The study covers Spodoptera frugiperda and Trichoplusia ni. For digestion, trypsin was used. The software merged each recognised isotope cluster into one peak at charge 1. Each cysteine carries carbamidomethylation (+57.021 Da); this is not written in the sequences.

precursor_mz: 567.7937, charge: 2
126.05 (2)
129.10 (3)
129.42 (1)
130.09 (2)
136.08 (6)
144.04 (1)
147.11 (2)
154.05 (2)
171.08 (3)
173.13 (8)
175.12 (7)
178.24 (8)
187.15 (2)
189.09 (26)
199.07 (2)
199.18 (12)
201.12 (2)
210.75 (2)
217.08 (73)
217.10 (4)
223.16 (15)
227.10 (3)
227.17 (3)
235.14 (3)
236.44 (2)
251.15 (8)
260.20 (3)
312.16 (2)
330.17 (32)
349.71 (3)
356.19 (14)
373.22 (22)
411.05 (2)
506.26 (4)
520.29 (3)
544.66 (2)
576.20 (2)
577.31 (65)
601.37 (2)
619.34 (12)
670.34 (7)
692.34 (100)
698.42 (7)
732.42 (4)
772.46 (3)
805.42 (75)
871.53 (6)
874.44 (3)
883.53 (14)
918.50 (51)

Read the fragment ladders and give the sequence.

Converting the precursor at m/z 567.7937 (2+) to neutral mass gives 1133.573 Da.

With water plus a proton (19.018) as the starting point, the y ladder from the C-terminus reads:
y1 175.12: +156.10 = R
y3 373.22: +198.10 = a gap consistent with P + T
y4 520.29: +147.07 = F
y5 577.31: +57.02 = G
y6 692.34: +115.03 = perhaps D
y7 805.42: +113.08 = L/I
y8 918.50: +113.08 = L/I
From the final y ion to the whole peptide (MH+): 216.08 = a gap consistent with D + T, or E + S

b ions: N-terminus first, starting mass one proton (1.007):
b2 217.08: +216.07 = a gap consistent with D + T, or E + S
b3 330.17: +113.09 = L/I

Result: [gap 216.07]LL[gap 115.03]GF[gap 198.10]R, incomplete where a mass is shown. Each L may be isoleucine.

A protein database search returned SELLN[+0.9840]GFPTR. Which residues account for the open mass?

216.07: SE, 216.075 by calculation
115.03: N[+0.9840], 115.027 by calculation
198.10: PT, 198.100 by calculation
The whole peptide comes to 1133.572 Da, against 1133.573 measured.

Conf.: almost certain, 99%
Peak assignments: y1+ = 175.12; a2+ = 189.09; b2-H2O+ = 199.07; int. LL-CO = 199.18; b2+ = 217.08; int. LL = 227.17; b3-H2O+ = 312.16; b3+ = 330.17; y3-NH3+ = 356.19; y3+ = 373.22; y4+ = 520.29; y5+ = 577.31; y6+ = 692.34; y7+ = 805.42; y8+ = 918.50